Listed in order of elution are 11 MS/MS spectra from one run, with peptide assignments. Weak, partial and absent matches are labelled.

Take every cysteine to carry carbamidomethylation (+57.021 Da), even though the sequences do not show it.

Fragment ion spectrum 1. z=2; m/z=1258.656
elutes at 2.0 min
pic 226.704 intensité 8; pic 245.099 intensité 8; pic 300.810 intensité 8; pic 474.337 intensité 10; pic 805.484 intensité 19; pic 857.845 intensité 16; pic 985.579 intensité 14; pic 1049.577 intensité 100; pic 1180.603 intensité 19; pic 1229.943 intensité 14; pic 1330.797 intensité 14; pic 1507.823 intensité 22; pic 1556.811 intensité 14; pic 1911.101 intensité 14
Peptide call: TLTSSFESGVITLMPM(ox)PSFTLIK
Assignment confidence: 60%
Alternative assignments: anything else, probability 40%
Ions assigned:
| m/z | ion |
|---|---|
| 474.337 | y4 |
| 805.484 | y7 |
| 1049.577 | y9 |
| 1180.603 | y10 |
| 1507.823 | y13 |
| 985.579 | y9-CH4SO |

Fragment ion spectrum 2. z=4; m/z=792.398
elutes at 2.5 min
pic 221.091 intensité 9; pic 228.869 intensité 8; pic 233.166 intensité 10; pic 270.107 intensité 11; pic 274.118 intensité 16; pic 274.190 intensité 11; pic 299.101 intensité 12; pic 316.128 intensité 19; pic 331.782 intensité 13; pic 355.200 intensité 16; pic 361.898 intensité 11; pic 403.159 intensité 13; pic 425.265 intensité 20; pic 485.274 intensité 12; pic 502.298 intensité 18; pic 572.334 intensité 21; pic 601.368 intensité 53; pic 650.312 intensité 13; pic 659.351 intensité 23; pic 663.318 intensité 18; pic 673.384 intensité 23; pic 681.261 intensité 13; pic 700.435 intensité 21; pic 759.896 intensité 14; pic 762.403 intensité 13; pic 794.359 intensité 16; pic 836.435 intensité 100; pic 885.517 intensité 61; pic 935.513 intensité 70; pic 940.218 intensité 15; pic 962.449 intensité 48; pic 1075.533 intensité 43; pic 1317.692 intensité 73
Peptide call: YGTTEIEPALATSWEISPDGLVYTFHLR
Assignment confidence: 90%
Alternative assignments: nothing close
Bonds covered: 10 of 27 | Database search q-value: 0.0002
Ions assigned:
| m/z | ion |
|---|---|
| 425.265 | y3 |
| 572.334 | y4 |
| 673.384 | y5 |
| 836.435 | y6 |
| 935.513 | y7 |
| 1317.692 | y11 |
| 659.351 | y11^2+ |
| 221.091 | b2 |
| 794.359 | b7 |
| 962.449 | b9 |
| 1075.533 | b10 |
| 270.107 | internal PDG |
| 274.118 | internal SW |
| 316.128 | internal WE |

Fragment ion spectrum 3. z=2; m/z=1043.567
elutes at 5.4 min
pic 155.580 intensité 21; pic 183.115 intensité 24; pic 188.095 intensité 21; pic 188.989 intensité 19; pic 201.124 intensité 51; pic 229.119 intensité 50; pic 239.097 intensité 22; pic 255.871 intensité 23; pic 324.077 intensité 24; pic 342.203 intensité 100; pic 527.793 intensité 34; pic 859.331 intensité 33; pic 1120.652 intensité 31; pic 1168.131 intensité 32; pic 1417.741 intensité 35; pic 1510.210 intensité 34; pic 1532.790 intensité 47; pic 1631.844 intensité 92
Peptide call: EVLIVDGFDLELAHQLFK
Assignment confidence: 90%
Alternative assignments: nothing close
Bonds covered: 4 of 17 | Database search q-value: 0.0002
Ions assigned:
| m/z | ion |
|---|---|
| 1417.741 | y12 |
| 1631.844 | y14 |
| 229.119 | b2 |
| 342.203 | b3 |
| 201.124 | a2 |

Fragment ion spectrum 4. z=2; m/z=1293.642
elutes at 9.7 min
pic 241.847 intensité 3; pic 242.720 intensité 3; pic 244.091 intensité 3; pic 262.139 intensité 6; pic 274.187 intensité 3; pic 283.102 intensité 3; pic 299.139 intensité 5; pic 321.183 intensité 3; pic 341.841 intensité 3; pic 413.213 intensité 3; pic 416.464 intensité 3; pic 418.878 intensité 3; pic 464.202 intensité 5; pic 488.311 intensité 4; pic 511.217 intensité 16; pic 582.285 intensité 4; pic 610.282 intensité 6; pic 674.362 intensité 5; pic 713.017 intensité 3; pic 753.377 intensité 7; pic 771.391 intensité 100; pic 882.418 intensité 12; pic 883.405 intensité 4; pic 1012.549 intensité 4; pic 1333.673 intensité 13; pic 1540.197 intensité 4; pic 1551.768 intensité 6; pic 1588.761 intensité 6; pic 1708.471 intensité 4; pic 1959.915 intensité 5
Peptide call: INTQQIQNFMENIIQPPISDDK
Assignment confidence: 60%
Alternative assignments: anything else, probability 40%
Ions assigned:
| m/z | ion |
|---|---|
| 262.139 | y2 |
| 464.202 | y4 |
| 771.391 | y7 |
| 1012.549 | y9 |
| 753.377 | y7-H2O |
| 882.418 | y8-NH3 |
| 244.091 | internal EN |

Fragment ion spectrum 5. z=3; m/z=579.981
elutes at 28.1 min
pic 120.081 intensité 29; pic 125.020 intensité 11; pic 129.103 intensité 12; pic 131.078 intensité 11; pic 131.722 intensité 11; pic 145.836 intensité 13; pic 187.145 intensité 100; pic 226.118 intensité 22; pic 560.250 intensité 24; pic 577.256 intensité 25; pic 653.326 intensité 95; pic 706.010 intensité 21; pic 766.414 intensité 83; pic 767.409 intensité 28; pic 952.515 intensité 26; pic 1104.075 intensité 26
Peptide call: TIEDTILSVLNQTYK
Assignment confidence: 90%
Alternative assignments: nothing close
Bonds covered: 4 of 14 | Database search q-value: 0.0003
Ions assigned:
| m/z | ion |
|---|---|
| 653.326 | y5 |
| 766.414 | y6 |
| 952.515 | y8 |
| 560.250 | b5 |
| 129.103 | y1-H2O |
| 187.145 | a2 |

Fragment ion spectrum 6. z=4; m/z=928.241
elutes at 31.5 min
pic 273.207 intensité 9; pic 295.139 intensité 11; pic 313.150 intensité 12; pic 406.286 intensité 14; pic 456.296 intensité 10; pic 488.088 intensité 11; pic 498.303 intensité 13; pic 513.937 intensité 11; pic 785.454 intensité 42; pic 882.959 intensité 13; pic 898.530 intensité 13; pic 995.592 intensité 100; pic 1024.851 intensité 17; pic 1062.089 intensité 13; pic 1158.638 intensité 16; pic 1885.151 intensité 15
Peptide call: LLAEAFDHFVEHQLINPTFVTEYPIEISPLAR
Assignment confidence: 40%
Alternative assignments: LLAEAFDHFVEHQLINPTFVTQYPIEISPLAR isolated at M+1, probability 15%; LLAEAFDHFVEHKLINPTFVTEYPIEISPLAR, probability 5%; anything else, probability 40%
Ions assigned (best match):
| m/z | ion |
|---|---|
| 456.296 | y4 |
| 785.454 | y7 |
| 898.530 | y8 |
| 995.592 | y9 |
| 498.303 | y9^2+ |
| 1158.638 | y10 |
| 295.139 | internal NPT-H2O |
| 313.150 | internal NPT |

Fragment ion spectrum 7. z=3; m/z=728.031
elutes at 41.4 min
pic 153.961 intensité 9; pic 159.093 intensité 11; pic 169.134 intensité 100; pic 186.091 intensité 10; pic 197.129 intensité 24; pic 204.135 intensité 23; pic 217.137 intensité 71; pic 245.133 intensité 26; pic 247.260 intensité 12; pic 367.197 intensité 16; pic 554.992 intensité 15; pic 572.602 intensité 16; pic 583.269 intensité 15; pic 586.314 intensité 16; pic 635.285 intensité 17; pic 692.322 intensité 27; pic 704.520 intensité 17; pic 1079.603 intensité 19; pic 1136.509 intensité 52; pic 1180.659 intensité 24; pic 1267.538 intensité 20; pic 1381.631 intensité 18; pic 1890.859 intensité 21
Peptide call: LMTPVFLLMDETVGHMYGK
Assignment confidence: 90%
Alternative assignments: nothing close
Bonds covered: 6 of 18 | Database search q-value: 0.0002
Ions assigned:
| m/z | ion |
|---|---|
| 204.135 | y2 |
| 367.197 | y3 |
| 692.322 | y6 |
| 1136.509 | y10 |
| 1267.538 | y11 |
| 245.133 | b2 |
| 217.137 | a2 |
| 169.134 | internal PV-CO |
| 197.129 | internal PV |

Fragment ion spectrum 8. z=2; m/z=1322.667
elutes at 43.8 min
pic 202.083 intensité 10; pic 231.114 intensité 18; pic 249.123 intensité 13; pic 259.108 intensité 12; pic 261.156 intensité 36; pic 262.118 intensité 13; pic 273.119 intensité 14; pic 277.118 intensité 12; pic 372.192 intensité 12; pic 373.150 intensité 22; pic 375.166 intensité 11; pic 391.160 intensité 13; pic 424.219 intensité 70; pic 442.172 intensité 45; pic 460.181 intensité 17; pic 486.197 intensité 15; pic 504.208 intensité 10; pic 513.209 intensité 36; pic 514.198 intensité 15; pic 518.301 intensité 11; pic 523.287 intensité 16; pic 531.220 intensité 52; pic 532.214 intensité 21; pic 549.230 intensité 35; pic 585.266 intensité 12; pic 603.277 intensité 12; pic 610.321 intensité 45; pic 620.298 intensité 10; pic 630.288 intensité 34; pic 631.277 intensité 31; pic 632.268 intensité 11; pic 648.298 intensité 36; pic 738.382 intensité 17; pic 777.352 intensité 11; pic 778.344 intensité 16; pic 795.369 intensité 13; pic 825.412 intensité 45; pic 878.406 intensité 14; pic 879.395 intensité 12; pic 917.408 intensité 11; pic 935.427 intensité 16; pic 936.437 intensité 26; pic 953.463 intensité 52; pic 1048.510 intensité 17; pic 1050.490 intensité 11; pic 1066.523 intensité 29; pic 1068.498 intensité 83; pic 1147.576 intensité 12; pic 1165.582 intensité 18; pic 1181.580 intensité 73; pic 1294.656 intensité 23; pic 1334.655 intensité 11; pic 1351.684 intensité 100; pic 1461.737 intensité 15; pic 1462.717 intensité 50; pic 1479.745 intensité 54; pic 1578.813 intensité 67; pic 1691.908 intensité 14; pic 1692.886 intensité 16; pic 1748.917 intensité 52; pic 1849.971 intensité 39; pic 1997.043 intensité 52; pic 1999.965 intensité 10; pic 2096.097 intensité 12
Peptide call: EFNSAVFTGLVQGIIDQSQSVYNK
Assignment confidence: 99%
Alternative assignments: nothing close
Bonds covered: 20 of 23 | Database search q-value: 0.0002
Ions assigned:
| m/z | ion |
|---|---|
| 261.156 | y2 |
| 424.219 | y3 |
| 523.287 | y4 |
| 610.321 | y5 |
| 738.382 | y6 |
| 825.412 | y7 |
| 953.463 | y8 |
| 1068.498 | y9 |
| 1181.580 | y10 |
| 1294.656 | y11 |
| 1351.684 | y12 |
| 1479.745 | y13 |
| 1578.813 | y14 |
| 1691.908 | y15 |
| 1748.917 | y16 |
| 1849.971 | y17 |
| 1997.043 | y18 |
| 2096.097 | y19 |
| 277.118 | b2 |
| 391.160 | b3 |
| 549.230 | b5 |
| 648.298 | b6 |
| 795.369 | b7 |
| 1066.523 | b10 |
| 1165.582 | b11 |
| 936.437 | y8-NH3 |
| 1050.490 | y9-H2O |
| 1334.655 | y12-NH3 |
| 1461.737 | y13-H2O |
| 1462.717 | y13-NH3 |
| 259.108 | b2-H2O |
| 373.150 | b3-H2O |
| 460.181 | b4-H2O |
| 531.220 | b5-H2O |
| 630.288 | b6-H2O |
| 631.277 | b6-NH3 |
| 777.352 | b7-H2O |
| 778.344 | b7-NH3 |
| 878.406 | b8-H2O |
| 879.395 | b8-NH3 |
| 935.427 | b9-H2O |
| 1048.510 | b10-H2O |
| 1147.576 | b11-H2O |
| 249.123 | a2 |
| 202.083 | internal NS |
| 262.118 | internal FN |
| 273.119 | internal NSA |

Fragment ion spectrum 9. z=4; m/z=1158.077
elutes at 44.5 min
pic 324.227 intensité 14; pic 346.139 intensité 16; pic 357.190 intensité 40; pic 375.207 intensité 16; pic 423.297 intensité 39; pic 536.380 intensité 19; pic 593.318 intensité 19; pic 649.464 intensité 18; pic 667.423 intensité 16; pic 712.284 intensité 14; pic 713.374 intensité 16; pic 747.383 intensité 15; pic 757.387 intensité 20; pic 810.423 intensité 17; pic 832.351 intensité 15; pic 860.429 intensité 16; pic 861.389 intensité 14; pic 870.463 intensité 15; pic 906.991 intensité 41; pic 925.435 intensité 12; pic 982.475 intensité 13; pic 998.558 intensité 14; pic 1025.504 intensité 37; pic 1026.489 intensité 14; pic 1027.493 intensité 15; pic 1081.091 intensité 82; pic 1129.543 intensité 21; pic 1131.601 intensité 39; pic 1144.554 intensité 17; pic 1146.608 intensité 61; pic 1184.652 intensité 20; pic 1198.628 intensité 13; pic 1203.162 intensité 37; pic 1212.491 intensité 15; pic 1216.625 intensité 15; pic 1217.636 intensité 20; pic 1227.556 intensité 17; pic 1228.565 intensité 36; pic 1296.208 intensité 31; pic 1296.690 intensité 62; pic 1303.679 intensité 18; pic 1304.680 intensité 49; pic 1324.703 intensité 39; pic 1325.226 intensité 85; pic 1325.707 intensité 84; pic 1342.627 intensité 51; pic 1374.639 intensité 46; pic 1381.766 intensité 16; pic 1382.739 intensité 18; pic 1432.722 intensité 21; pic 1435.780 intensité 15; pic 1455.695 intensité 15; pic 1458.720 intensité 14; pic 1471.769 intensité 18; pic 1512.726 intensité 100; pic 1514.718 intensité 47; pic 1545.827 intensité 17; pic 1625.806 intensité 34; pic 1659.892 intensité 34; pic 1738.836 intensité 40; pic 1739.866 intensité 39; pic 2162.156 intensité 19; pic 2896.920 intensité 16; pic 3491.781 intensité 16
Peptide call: KINYSGFSESNFFTDMLGWLMPILVILGLWMFMANRMQK
Assignment confidence: 90%
Alternative assignments: nothing close
Bonds covered: 15 of 38 | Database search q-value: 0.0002
Ions assigned:
| m/z | ion |
|---|---|
| 747.383 | y6 |
| 1025.504 | y8 |
| 1342.627 | y10 |
| 1455.695 | y11 |
| 1512.726 | y12 |
| 1625.806 | y13 |
| 1081.091 | y18^2+ |
| 1146.608 | y19^2+ |
| 1203.162 | y20^2+ |
| 1296.208 | y21^2+ |
| 1324.703 | y22^2+ |
| 810.423 | b7 |
| 1026.489 | b9 |
| 1227.556 | b11 |
| 1374.639 | b12 |
| 1545.827 | y26-H2O^2+ |
| 324.227 | internal PIL |
| 357.190 | internal LGW |
| 423.297 | internal PILV |
| 536.380 | internal PILVI |
| 649.464 | internal PILVIL |
| 1027.493 | b9 M+1 |

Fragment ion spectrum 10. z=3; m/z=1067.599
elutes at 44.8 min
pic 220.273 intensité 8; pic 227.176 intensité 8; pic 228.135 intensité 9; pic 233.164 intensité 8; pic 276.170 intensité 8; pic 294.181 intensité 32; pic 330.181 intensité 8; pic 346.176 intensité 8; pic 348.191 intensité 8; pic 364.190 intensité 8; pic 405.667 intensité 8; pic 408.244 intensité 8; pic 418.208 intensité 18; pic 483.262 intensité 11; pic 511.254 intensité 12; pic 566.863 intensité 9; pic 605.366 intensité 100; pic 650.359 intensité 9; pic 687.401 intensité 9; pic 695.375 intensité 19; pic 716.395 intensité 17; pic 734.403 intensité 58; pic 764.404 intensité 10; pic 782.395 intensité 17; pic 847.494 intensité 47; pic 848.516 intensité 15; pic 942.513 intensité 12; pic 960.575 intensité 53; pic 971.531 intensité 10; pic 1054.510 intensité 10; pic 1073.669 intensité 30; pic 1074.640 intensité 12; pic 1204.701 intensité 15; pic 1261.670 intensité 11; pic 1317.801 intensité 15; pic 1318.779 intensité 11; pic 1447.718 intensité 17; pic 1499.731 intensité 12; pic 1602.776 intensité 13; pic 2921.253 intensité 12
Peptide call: LYSFIASPAMGFTLITGILMLLIEPTLFK
Assignment confidence: 45%
Alternative assignments: LYSFIASPAMGFTIITGILMLLIEPTLFK, probability 45%
Ions assigned (best match):
| m/z | ion |
|---|---|
| 294.181 | y2 |
| 605.366 | y5 |
| 734.403 | y6 |
| 847.494 | y7 |
| 960.575 | y8 |
| 1073.669 | y9 |
| 1204.701 | y10 |
| 1317.801 | y11 |
| 364.190 | b3 |
| 511.254 | b4 |
| 695.375 | b6 |
| 782.395 | b7 |
| 1499.731 | b14 |
| 276.170 | y2-H2O |
| 716.395 | y6-H2O |
| 346.176 | b3-H2O |
| 764.404 | b7-H2O |
| 483.262 | a4 |
| 227.176 | internal LI |
| 330.181 | internal SFI-H2O |
| 348.191 | internal SFI |

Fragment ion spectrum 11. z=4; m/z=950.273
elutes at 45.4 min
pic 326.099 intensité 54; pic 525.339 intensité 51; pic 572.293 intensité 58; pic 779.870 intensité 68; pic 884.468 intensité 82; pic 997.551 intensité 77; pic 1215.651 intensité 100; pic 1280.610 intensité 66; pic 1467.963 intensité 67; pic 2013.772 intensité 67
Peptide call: LLNALQSLEFTDLGYYLVGLFVIAFLGSFFLWK
Assignment confidence: 60%
Alternative assignments: anything else, probability 40%
Ions assigned:
| m/z | ion |
|---|---|
| 884.468 | y7 |
| 997.551 | y8 |
| 1215.651 | y10 |
| 525.339 | b5 |

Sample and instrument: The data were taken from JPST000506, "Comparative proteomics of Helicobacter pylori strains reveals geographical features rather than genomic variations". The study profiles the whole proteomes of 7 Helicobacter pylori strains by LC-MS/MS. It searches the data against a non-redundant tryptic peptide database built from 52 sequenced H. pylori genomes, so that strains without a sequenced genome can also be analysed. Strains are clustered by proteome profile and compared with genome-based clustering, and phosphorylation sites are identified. Sample conditions: organism: Helicobacter pylori. The peptides result from digestion with trypsin.